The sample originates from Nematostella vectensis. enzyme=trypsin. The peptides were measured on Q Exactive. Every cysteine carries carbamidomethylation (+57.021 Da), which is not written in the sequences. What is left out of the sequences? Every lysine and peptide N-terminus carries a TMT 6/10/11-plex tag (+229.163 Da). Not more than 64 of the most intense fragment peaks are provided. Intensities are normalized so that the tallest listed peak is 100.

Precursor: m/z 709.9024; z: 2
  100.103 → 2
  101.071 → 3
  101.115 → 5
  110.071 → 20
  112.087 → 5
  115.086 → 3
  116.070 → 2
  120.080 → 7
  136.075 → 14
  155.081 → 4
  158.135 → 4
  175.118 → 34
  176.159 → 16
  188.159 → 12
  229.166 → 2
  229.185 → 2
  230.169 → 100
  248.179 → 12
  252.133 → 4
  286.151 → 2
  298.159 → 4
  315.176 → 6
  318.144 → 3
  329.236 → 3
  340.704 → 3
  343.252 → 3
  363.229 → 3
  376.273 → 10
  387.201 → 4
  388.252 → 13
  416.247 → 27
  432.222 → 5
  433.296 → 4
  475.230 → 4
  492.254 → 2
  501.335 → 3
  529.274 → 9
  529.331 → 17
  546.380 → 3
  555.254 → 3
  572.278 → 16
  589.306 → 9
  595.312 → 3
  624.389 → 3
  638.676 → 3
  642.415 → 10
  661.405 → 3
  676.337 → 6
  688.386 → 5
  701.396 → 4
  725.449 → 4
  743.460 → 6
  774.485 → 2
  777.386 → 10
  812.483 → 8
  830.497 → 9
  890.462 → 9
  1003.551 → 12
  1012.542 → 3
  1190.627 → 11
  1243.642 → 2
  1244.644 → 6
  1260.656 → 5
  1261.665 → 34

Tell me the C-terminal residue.
That is arginine (R).

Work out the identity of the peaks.
175.118 y(1) +R, 492.254 y(4) +PGY, 589.306 y(5) +P, 676.337 y(6) +S, 777.386 y(7) +T, 890.462 y(8) +L, 1003.551 y(9) +L, 416.247 b(1) +W, 529.331 b(2) +L, 642.415 b(3) +L, 743.460 b(4) +T, 830.497 b(5) +S, 475.230 y(4)-NH3, 572.278 y(5)-NH3, 725.449 b(4)-H2O, 812.483 b(5)-H2O, 388.252 a(1), 501.335 a(2), 252.133 internal-PPG, 318.144 internal-PGY, 112.087 immonium R-NH3, 136.075 immonium Y, 230.169 intact tag

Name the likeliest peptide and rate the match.
1) WLLTSPPGYR: 99%

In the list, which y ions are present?
y1, y4, y5, y6, y7, y8 and y9.

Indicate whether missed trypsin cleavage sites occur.
The peptide contains none.

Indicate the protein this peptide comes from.
ZP domain-containing protein (NEMVEDRAFT_v1g212811, A7SIJ8), residues 230 to 239.

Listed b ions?
b1, b2, b3, b4 and b5.